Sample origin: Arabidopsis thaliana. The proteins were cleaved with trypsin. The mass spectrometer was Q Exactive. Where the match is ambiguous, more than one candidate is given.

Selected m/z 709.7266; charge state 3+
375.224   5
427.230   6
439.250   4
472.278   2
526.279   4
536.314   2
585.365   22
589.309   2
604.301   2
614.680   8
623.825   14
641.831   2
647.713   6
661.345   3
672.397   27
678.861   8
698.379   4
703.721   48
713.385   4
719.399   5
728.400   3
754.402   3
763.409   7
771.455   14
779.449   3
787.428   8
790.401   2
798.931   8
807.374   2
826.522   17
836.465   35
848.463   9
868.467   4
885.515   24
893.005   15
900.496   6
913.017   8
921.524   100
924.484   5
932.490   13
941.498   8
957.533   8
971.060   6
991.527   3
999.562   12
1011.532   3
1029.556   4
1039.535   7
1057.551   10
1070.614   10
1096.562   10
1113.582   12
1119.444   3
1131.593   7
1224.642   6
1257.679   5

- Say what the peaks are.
  y3 375.224
y5 585.365
y6 672.397
y7 771.455
y8 885.515
y10 1070.614
y14++ 779.449
y15++ 836.465
y16++ 893.005
y17++ 921.524
y17+++ 614.680
y18++ 971.060
y19++ 999.562
b10 1057.551
b13++ 678.861
b14++ 728.400
b18++ 941.498
y8-NH3 868.467
y17-NH3++ 913.017
b10-H2O 1039.535
b11-H2O 1096.562
b12-H2O 1224.642
b14-H2O++ 719.399
b15-NH3++ 763.409
b18-H2O++ 932.490
a10 1029.556
p-H2O+++ 703.721

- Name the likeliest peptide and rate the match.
  EGVGLNMRSIGKNVSPIEVK (confident)